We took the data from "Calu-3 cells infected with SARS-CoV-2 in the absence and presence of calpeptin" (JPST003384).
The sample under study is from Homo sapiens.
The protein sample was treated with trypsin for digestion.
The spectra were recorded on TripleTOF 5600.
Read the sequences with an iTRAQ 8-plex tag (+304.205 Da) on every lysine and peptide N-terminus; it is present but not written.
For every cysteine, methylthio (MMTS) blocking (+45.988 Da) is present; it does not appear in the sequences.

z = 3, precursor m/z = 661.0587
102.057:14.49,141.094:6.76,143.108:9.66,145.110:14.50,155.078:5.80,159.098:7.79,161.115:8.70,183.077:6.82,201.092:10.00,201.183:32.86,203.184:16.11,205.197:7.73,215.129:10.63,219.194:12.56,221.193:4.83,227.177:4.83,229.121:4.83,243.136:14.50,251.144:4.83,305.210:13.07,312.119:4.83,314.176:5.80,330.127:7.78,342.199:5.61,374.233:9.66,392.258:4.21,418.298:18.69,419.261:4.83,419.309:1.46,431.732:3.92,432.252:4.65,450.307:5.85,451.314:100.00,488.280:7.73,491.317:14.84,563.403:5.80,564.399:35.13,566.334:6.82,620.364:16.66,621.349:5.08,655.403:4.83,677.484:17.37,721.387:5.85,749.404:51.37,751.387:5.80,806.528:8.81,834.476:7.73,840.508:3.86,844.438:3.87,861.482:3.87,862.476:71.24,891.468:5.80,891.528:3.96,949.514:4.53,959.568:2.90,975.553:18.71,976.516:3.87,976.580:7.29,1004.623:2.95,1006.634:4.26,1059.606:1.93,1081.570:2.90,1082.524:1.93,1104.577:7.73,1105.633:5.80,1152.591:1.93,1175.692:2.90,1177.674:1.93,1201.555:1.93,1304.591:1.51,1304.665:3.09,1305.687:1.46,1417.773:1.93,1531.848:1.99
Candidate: SVEELLEAELLK
P(correct): 0.99
Lower-ranked matches: none
PTMs: only the fixed ones; Chemical formula: C75[13C]14H153N19[15N]2O28; Matched intensity: 49%
Fragment ions:
227.18,int LL
305.21,whole tag
312.12,int EAE-H2O
330.13,int EAE
451.31,y1
491.32,b2
564.40,y2
620.36,b3
677.48,y3
749.40,b4
806.53,y4
862.48,b5
975.55,b6
1304.67,b9
1417.77,b10